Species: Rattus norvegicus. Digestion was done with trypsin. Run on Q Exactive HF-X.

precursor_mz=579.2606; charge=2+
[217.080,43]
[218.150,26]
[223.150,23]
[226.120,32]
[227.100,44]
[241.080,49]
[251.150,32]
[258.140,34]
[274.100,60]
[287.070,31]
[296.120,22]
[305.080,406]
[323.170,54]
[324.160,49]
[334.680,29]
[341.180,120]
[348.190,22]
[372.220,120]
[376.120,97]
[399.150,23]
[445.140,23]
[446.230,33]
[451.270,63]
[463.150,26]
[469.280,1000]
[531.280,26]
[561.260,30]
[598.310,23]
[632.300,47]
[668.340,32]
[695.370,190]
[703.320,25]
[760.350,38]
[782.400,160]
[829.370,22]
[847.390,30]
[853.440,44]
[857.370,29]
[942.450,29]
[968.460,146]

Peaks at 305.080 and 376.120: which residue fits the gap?
Observed difference: 71.040. Matching residue: alanine (A). Residue mass: 71.037.

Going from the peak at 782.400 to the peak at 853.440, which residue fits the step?
A residue mass of 71.037, that of alanine (A), matches the observed gap of 71.040.

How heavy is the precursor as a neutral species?
M = (m/z − 1.00728) × 2 = 1156.507 Da.

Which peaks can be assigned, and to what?
226.12 (internal PQ), 227.10 (internal PE), 241.08 (b(2)-CH4SO+), 258.14 (y(2)-NH3+), 287.07 (b(2)-H2O+), 305.08 (b(2)+), 323.17 (internal PPQ), 348.19 (y(6)++), 372.22 (y(3)+), 376.12 (b(3)+), 399.15 (b(4)-CH4SO+), 445.14 (b(4)-H2O+), 463.15 (b(4)+), 469.28 (y(4)+), 598.31 (y(5)+), 695.37 (y(6)+), 782.40 (y(7)+), 853.44 (y(8)+), 968.46 (y(9)+)

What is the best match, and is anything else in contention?
1) (ac)-M(ox)DASPEPPQK [99%]